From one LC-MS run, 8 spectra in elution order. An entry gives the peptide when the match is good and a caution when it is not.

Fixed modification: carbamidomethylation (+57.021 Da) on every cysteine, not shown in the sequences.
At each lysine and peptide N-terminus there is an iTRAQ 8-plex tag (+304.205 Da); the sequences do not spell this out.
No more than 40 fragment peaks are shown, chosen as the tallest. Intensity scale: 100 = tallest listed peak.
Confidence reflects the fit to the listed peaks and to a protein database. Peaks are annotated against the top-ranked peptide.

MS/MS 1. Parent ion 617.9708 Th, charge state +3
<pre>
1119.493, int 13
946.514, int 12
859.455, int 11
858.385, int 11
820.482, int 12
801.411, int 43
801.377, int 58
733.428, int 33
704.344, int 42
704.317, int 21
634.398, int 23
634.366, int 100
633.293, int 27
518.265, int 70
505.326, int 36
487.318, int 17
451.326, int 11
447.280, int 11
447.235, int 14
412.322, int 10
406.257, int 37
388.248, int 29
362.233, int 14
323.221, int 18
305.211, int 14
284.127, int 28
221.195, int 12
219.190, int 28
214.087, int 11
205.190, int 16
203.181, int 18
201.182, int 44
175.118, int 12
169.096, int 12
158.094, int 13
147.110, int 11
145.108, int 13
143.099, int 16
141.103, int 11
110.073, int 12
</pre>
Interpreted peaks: y1 +R 175.118; y4 +SQG 447.235; y5 +A 518.265; y6 +D 633.293; y7 +A 704.317; y8 +P 801.377; y12 1119.493; b1 +T 406.257; b2 +V 505.326; b3 +E 634.366; b4 +V 733.428; y1-17 158.094; b2-18 487.318; b7-18 946.514; int PA-28 141.103; int PA 169.096; cleaved tag 305.211
Peptide call: TVEVSGSSPADASQGR
Reliability: firm, 99%
Bonds covered: 10 of 15

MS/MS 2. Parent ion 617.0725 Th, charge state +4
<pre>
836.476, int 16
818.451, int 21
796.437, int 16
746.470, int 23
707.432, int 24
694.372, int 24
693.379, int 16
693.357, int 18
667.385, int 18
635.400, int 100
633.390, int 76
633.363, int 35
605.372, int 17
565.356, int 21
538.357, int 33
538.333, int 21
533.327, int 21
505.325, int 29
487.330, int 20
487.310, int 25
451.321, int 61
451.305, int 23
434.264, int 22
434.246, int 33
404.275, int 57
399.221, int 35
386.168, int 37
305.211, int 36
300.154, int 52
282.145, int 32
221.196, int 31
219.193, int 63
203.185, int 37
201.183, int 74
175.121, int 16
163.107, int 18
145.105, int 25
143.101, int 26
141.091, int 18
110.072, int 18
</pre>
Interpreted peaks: y1 +K 451.321; y2 +S 538.357; y3 +E 667.385; y4 +E 796.437; b1 +V 404.275; b2 +T 505.325; b3 +Q 633.390; b4 +I 746.470; b2-18 487.310; cleaved tag 305.211
Peptide call: VTQIM(ox)NDKDEESK
Reliability: firm, 99%
Bonds covered: 8 of 12; Protein's organism: Arachis hypogaea

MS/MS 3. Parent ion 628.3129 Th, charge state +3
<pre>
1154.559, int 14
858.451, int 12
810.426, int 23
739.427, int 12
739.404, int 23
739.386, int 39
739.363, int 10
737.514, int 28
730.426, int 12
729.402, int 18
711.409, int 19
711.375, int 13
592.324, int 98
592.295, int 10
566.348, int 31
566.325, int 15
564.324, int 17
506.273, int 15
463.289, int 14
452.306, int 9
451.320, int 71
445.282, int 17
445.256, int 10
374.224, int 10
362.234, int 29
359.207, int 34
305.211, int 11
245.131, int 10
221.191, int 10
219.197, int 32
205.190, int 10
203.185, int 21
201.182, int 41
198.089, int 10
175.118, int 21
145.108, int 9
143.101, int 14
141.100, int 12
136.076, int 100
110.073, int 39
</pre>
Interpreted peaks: y1 +K 451.320; y2 +D 566.348; y3 +Y 729.402; y4 +E 858.451; b1 +G 362.234; b2 +T 463.289; b3 +E 592.324; b4 +F 739.386; b5 +A 810.426; b9 1154.559; y3-18 711.409; a3 564.324; Y immonium 136.076; cleaved tag 305.211
Peptide call: GTEFAGTGEYDK
Reliability: firm, 99%
Bonds covered: 9 of 11; Protein's organism: Arachis hypogaea

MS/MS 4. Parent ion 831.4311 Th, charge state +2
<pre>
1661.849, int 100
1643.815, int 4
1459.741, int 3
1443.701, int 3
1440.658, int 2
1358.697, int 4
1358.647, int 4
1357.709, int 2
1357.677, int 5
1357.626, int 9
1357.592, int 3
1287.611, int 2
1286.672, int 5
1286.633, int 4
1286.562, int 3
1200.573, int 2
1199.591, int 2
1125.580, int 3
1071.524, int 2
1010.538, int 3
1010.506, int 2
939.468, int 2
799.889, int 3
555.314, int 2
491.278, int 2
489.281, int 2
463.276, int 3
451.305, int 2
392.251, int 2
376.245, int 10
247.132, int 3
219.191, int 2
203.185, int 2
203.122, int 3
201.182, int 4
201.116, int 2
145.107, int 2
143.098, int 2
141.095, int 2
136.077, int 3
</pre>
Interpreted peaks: y5 489.281; y10 1071.524; y12 +GA 1199.591; y13 +S 1286.633; b1 +A 376.245; b2 +S 463.276; b7 939.468; b8 +A 1010.506; prec 1661.849; Y immonium 136.077
Peptide call: ASGASFNAYGLSGR
Reliability: good, 90%
Bonds covered: 6 of 13; Protein's organism: Arachis hypogaea

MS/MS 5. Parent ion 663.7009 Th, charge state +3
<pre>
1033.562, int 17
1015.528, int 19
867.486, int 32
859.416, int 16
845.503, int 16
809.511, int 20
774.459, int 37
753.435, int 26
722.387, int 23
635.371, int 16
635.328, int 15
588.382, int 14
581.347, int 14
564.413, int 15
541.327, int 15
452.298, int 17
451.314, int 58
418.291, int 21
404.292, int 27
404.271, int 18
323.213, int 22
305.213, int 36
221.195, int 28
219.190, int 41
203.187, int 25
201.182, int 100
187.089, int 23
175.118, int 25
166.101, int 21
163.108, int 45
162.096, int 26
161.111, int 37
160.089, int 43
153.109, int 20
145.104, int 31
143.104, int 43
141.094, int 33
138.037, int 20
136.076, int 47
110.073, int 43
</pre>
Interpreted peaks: y1 +K 451.314; y2 +I 564.413; y5 +SSA 809.511; b1 +L 418.291; b4 +TSF 753.435; b5 +N 867.486; cleaved tag 305.213
Peptide call: LTSFNQNASSAIK
Reliability: firm, 99%
Bonds covered: 6 of 12

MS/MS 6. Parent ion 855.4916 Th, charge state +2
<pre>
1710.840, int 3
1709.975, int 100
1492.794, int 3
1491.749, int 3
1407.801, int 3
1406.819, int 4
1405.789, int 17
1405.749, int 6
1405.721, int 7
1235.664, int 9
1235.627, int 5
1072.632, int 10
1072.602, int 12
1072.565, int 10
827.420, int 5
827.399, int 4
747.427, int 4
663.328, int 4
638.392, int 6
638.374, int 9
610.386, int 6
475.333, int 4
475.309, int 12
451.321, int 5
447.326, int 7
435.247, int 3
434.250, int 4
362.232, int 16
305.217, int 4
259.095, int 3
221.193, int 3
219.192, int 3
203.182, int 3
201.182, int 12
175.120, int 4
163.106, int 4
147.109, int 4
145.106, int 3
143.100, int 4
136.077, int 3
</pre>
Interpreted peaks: y1 +R 175.120; y7 747.427; y10 +PVE 1072.602; y11 +Y 1235.664; b1 +G 362.232; b2 +L 475.309; b3 +Y 638.374; a2 447.326; a3 610.386; prec 1709.975; Y immonium 136.077
Peptide call: GLYPVETITTVGR
Reliability: good, 85%
Bonds covered: 5 of 12

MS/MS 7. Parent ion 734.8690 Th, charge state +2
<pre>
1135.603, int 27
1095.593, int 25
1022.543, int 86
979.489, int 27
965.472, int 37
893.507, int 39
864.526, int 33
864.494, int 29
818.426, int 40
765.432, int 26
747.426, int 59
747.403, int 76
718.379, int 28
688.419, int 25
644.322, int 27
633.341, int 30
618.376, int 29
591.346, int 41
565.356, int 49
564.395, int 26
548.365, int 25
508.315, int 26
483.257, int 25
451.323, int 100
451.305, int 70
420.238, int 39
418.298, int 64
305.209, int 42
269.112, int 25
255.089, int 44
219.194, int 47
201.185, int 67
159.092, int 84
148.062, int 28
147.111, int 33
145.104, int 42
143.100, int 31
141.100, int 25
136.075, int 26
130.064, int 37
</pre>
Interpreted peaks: y1 +E 148.062; b1 +L 418.298; b3 +AE 618.376; b4 +F 765.432; b6 +GA 893.507; b7 +E 1022.543; b4-18 747.426
Peptide call: LAEFGAELEGE
Reliability: firm, 99%
Bonds covered: 6 of 10

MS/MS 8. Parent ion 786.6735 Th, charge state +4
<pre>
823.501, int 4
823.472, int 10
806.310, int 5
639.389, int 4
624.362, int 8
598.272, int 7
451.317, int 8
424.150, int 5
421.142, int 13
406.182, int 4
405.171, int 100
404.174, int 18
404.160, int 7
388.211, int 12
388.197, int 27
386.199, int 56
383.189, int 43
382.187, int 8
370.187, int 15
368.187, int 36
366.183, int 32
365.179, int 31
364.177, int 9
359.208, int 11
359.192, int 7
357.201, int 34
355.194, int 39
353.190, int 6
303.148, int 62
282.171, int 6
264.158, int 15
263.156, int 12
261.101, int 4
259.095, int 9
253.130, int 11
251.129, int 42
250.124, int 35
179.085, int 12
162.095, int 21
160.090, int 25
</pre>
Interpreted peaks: y1 +K 451.317; y3 +ST 639.389; y5 +PS 823.472; b3 +VGY 624.362
Peptide call: VGYPTLTAFTEFLSQFDVPSSTK
Reliability: tentative, 60%

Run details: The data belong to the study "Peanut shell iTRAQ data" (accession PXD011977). The sample comes from Arachis hypogaea. Digestion: trypsin. Mass spectrometer: TripleTOF 5600.